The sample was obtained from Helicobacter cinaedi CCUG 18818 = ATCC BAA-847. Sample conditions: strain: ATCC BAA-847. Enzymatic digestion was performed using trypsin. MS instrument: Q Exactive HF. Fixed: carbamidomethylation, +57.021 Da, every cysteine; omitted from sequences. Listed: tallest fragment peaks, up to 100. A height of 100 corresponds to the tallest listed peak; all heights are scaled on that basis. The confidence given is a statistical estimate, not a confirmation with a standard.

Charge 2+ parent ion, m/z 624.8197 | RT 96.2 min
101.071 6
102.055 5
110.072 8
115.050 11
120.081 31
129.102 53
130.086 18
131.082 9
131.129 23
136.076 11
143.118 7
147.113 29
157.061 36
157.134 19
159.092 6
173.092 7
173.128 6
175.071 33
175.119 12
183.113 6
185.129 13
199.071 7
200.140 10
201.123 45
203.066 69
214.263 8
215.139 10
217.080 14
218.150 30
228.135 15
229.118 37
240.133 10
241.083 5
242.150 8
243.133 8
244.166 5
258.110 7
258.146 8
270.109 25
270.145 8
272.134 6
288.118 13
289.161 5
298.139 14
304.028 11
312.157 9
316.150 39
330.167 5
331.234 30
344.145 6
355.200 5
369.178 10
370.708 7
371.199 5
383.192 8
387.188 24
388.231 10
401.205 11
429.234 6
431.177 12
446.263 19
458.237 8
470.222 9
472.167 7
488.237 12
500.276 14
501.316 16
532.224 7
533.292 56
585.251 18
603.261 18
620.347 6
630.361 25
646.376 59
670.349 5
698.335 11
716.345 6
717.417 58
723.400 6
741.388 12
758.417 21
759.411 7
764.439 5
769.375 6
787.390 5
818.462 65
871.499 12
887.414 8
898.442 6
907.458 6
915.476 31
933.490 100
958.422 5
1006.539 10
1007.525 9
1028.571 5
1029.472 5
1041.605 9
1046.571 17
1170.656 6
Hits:
#1 SDIDTALSDLAK - very high
Modified residues: none; Monoisotopic mass: 1247.6245 Da; Precursor mass error: +0.3 ppm; Backbone bonds with an ion: 10 of 11; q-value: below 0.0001; Protein match: Metal-sensitive transcriptional repressor (HCBAA847_0433, A0AAI8QGF0)
Annotation: {"y1-H2O": 129.10, "y1-NH3": 130.09, "y1": 147.11, "internal-AL-CO": 157.13, "internal-TA": 173.09, "a2": 175.07, "internal-AL": 185.13, "internal-DT-H2O": 199.07, "y2-H2O": 200.14, "y2-NH3": 201.12, "b2": 203.07, "internal-DT": 217.08, "y2": 218.15, "internal-DI": 229.12, "internal-DTA-H2O": 270.11, "internal-DTA": 288.12, "b3-H2O": 298.14, "internal-IDT-H2O": 312.16, "b3": 316.15, "internal-IDT": 330.17, "y3": 331.23, "internal-DID": 344.15, "internal-ALSD": 387.19, "internal-IDTA": 401.21, "y4-NH3": 429.23, "b4": 431.18, "y4": 446.26, "y9-H2O²⁺": 458.24, "b5": 532.22, "y5": 533.29, "b6-H2O": 585.25, "b6": 603.26, "y6": 646.38, "b7-H2O": 698.34, "b7": 716.35, "y7": 717.42, "y8": 818.46, "y9-H2O": 915.48, "y9": 933.49, "y10-H2O": 1028.57, "y10": 1046.57}